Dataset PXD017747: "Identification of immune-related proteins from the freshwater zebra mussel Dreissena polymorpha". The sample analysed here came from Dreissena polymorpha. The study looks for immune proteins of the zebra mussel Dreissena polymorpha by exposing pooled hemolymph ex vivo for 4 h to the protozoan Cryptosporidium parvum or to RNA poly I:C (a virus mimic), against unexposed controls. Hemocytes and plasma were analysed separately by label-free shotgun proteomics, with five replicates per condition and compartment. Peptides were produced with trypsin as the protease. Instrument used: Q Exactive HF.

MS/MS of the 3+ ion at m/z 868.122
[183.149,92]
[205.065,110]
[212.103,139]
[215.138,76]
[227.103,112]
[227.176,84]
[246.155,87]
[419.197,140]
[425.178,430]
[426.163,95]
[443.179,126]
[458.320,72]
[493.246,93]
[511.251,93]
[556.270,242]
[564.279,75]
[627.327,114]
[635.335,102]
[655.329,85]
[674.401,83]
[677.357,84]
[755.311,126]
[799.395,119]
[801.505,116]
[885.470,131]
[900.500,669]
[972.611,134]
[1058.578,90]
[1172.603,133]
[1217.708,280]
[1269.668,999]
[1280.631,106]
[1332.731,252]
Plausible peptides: {"EAGNAILFVGM(ox)ITPNGTPESELVVK": "fairly confident, 90%"}
PTMs: oxidation on M11
Formula: C115H188N28O38S
Bonds covered: 6 of 24
Protein's organism: Dreissena polymorpha
Order taken from the database: E1-I6, L7-T13, G16-T17, P18-E19, S20-K25
Fragment annotation: {"205.07": "internal GM(ox)", "212.10": "internal PN", "215.14": "internal IT", "227.10": "internal PE", "227.18": "internal IL", "419.20": "internal GM(ox)IT", "425.18": "b5-18", "426.16": "b5-17", "443.18": "internal PESE", "556.27": "b6", "635.34": "y12^2", "655.33": "internal PESELV", "674.40": "y6", "677.36": "y13-17^2", "799.40": "b8-17", "885.47": "y17-17^2", "900.50": "y8", "1058.58": "y10", "1172.60": "y11", "1269.67": "y12"}